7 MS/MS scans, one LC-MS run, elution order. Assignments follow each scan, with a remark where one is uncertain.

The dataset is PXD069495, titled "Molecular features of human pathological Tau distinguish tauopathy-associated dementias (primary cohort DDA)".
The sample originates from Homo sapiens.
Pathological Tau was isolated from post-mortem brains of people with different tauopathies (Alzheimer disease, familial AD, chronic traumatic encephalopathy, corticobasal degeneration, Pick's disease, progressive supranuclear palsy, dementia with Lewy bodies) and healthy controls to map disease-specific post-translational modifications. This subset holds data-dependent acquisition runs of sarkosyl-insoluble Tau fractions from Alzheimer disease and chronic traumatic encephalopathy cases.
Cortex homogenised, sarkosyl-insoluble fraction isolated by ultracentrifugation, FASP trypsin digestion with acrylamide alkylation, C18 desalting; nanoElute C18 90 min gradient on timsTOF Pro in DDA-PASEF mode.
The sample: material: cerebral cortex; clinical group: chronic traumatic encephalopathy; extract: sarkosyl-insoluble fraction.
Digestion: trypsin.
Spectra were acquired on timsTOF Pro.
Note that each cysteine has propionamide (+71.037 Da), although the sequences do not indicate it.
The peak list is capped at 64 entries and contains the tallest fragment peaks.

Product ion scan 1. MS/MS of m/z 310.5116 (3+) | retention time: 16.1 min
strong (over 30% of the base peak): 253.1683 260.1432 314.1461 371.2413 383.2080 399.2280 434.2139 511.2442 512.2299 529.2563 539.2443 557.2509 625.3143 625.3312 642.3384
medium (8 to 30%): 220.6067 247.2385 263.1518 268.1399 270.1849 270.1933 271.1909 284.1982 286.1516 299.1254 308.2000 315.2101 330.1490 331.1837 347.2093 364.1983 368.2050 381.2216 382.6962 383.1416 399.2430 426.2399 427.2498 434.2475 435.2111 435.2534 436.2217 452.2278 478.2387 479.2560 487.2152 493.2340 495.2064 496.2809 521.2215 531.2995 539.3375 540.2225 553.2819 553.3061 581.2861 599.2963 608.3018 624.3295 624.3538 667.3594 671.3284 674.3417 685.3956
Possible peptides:
1. IREPCLK (60%)
2. other (40%)
What each peak is: 253.1683: b2-NH3, 270.1933: b2, 371.2413: a3, 381.2216: b3-H2O, 383.2080: b6-H2O^2, 399.2280: b3, 434.2475: y3, 479.2560: b4-NH3, 496.2809: b4, 531.2995: y4, 557.2509: internal REPC, 642.3384: y5-H2O

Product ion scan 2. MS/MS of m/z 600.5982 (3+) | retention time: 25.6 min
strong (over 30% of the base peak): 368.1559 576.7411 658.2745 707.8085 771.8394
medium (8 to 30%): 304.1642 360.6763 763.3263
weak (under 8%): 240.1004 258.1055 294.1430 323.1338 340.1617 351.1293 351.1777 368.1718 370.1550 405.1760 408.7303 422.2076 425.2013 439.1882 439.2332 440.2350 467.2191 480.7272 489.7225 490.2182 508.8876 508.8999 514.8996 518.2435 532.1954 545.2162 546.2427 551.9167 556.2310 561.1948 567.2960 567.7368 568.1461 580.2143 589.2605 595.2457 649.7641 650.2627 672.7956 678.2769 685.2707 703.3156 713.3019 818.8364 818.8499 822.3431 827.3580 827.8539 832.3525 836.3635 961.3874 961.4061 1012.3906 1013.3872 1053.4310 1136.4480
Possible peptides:
1. EQQVYCEEMREER (99%)
Molecular formula: C72H114N22O28S2
Precursor mass error: +6.3 ppm
Bonds covered: 8 of 12
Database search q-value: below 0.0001
What each peak is: 240.1004: b2-H2O, 258.1055: b2, 304.1642: y2, 360.6763: y5^2, 368.1559: b3-H2O, 425.2013: y6^2, 467.2191: b4-H2O, 489.7225: y7^2, 567.7368: y8-H2O^2, 576.7411: y8^2, 649.7641: y9-NH3^2, 650.2627: y9-NH3^2+i, 658.2745: y9^2, 703.3156: y5-NH3, 707.8085: y10^2, 763.3263: y11-NH3^2, 771.8394: y11^2, 822.3431: b6, 827.3580: y12-NH3^2, 827.8539: y12-NH3^2+i, 832.3525: y6-NH3, 961.4061: y7-NH3

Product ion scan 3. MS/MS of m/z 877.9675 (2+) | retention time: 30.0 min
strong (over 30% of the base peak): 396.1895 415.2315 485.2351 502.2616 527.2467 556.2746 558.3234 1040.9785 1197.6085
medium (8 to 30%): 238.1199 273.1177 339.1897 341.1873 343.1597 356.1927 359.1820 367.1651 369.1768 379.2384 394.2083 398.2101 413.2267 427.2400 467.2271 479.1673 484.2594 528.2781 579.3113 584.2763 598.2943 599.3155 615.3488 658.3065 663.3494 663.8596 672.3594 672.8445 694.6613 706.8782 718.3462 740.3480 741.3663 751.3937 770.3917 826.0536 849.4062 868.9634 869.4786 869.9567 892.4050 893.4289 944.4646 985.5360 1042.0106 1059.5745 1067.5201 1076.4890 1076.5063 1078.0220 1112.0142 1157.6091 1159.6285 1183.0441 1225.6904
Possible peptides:
1. VGVSSKPDSSPVLSPGNK (90%)
Molecular formula: C75H127N21O27
Precursor mass error: -0.3 ppm
Bonds covered: 8 of 17
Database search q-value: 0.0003
What each peak is: 398.2101: y4-NH3, 415.2315: y4, 484.2594: y5-H2O, 485.2351: y5-NH3, 502.2616: y5, 558.3234: b6, 599.3155: y12^2, 615.3488: y6, 663.3494: y13^2, 706.8782: y14^2, 770.3917: b8, 868.9634: precursor-H2O^2, 944.4646: b10, 985.5360: y10, 1197.6085: y12

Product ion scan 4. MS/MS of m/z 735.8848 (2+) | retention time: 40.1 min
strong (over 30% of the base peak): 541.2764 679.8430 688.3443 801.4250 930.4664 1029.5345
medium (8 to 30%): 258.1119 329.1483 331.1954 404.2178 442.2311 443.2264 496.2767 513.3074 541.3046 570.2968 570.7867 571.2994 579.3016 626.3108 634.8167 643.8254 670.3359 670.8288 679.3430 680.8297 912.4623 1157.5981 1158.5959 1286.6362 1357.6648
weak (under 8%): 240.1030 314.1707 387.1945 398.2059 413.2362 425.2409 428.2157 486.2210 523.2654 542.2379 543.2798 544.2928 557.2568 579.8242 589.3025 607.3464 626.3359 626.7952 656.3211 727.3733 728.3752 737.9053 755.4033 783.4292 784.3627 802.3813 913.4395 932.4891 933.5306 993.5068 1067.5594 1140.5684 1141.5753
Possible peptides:
1. IAEQVEIFHQEK (99%)
Molecular formula: C66H103N17O21
Precursor mass error: +2.4 ppm
Bonds covered: 9 of 11
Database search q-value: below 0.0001
What each peak is: 314.1707: b3, 329.1483: internal AEQ, 387.1945: y3-NH3, 404.2178: y3, 428.2157: internal AEQV, 442.2311: b4, 486.2210: internal EQVE, 513.3074: a5, 523.2654: y4-H2O, 541.2764: y4, 541.3046: b5, 542.2379: internal FHQE, 570.2968: y9-H2O^2, 570.7867: y9-NH3^2, 579.3016: y9^2, 589.3025: b10-H2O^2, 634.8167: y10-H2O^2, 643.8254: y10^2, 670.3359: b6, 670.8288: y11-NH3^2, 679.3430: y11^2, 679.8430: y11^2+i, 688.3443: y5, 727.3733: precursor-NH3^2, 783.4292: b7, 801.4250: y6, 912.4623: y7-H2O, 913.4395: y7-NH3, 930.4664: y7, 1029.5345: y8, 1067.5594: b9, 1140.5684: y9-NH3, 1141.5753: y9-NH3+i, 1157.5981: y9, 1158.5959: y9+i, 1286.6362: y10, 1357.6648: y11

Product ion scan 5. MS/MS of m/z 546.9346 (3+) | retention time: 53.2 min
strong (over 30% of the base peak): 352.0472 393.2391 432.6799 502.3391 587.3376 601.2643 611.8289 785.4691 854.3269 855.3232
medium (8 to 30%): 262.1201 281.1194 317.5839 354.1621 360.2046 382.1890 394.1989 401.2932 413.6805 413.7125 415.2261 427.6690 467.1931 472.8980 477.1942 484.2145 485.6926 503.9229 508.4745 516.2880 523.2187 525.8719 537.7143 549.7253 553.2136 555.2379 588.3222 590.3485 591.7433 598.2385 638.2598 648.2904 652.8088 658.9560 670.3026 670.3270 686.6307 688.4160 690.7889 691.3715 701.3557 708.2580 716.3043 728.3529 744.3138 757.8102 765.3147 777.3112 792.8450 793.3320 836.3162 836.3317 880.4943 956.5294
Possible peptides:
1. SPNSHDSEPWTLLR (90%)
Molecular formula: C71H107N21O24
Precursor mass error: +1.3 ppm
Bonds covered: 6 of 13
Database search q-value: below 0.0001
What each peak is: 262.1201: b5^2, 281.1194: b3-H2O, 393.2391: y6^2, 401.2932: y3, 427.6690: b8^2, 467.1931: b9-H2O^2, 502.3391: y4, 523.2187: b5, 638.2598: b6, 688.4160: y5, 708.2580: b7-NH3, 785.4691: y6, 836.3162: b8-H2O, 854.3269: b8

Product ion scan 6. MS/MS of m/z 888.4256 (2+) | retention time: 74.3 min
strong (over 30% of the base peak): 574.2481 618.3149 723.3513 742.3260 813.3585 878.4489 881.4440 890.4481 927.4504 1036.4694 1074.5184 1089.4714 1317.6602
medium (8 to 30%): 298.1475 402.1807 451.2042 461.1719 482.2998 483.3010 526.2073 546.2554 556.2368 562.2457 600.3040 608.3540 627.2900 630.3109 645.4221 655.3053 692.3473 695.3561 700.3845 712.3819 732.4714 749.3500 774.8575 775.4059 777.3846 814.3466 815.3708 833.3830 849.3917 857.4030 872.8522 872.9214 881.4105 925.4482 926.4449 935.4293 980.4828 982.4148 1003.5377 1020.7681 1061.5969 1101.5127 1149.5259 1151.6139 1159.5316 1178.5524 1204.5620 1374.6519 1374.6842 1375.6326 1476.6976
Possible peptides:
1. INCGPALTWMEIDNK (99%)
Molecular formula: C77H122N20O24S2
Precursor mass error: -0.9 ppm
Bonds covered: 8 of 14
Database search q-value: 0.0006
What each peak is: 402.1807: b3, 600.3040: y5-H2O, 618.3149: y5, 627.2900: b6, 723.3513: b7-NH3, 749.3500: y6, 774.8575: y13^2, 935.4293: y7, 1036.4694: y8, 1317.6602: y11, 1374.6842: y12

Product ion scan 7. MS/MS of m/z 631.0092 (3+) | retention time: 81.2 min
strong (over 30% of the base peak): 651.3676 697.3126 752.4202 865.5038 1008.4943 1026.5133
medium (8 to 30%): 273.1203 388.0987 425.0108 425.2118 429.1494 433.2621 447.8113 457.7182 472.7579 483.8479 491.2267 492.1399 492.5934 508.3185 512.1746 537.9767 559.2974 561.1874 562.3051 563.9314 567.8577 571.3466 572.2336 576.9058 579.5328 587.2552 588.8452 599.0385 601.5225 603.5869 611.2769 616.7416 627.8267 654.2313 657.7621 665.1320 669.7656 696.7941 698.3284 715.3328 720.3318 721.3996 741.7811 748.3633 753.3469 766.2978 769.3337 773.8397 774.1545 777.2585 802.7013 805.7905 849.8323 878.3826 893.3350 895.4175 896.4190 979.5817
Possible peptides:
1. EDNEKVPTLLTDYILK (90%)
Molecular formula: C85H139N19O29
Precursor mass error: +3.8 ppm
Bonds covered: 4 of 15
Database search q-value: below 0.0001
What each peak is: 433.2621: y7^2, 588.8452: y10^2, 651.3676: y5, 697.3126: b6-H2O, 715.3328: b6, 752.4202: y6, 865.5038: y7, 895.4175: b8-H2O, 896.4190: b8-H2O+i, 1008.4943: b9-H2O, 1026.5133: b9